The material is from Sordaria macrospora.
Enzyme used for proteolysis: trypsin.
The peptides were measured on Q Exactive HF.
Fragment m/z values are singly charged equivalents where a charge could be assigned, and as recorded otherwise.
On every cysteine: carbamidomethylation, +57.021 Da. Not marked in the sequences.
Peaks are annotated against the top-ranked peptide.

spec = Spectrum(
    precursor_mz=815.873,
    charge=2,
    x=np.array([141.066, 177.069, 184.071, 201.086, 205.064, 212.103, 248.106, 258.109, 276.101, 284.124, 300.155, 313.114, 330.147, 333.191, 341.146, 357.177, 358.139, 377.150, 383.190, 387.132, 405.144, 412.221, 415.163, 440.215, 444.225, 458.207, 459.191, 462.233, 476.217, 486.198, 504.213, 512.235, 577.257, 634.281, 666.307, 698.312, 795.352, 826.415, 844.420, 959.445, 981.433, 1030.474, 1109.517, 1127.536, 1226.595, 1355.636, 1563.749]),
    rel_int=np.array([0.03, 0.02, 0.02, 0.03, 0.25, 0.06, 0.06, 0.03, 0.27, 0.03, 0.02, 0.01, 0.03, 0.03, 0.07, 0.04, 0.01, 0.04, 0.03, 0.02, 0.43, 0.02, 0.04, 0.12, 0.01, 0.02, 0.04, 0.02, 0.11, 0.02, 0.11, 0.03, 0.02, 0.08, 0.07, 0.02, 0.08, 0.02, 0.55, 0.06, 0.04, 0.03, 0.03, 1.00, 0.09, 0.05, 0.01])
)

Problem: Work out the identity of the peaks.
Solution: 333.191 y2 +WK | 462.233 y3 +E | 577.257 y4 +D | 634.281 y5 +G | 844.420 y7 +PL | 959.445 y8 +D | 1030.474 y9 +A | 1127.536 y10 +P | 1226.595 y11 +V | 1355.636 y12 +E | 205.064 b2 +M[Oxidation]G | 276.101 b3 +A | 405.144 b4 +E | 504.213 b5 +V | 444.225 y3-H2O | 826.415 y7-H2O | 1109.517 y10-H2O | 141.066 b2-CH4SO | 212.103 b3-CH4SO | 341.146 b4-CH4SO | 387.132 b4-H2O | 440.215 b5-CH4SO | 486.198 b5-H2O | 177.069 a2 | 248.106 a3 | 377.150 a4 | 476.217 a5 | 201.086 int AE | 258.109 int GAE | 284.124 int PAD | 300.155 int AEV | 357.177 int GAEV | 383.190 int VPAD | 512.235 int PLGDE | 698.312 int PLGDEW

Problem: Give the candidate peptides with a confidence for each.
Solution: M[Oxidation]GAEVPADPLGDEWK [99%]

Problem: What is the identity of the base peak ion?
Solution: The peak at m/z 1127.536 is y10: the last 10 residues (PADPLGDEWK), charge 1+.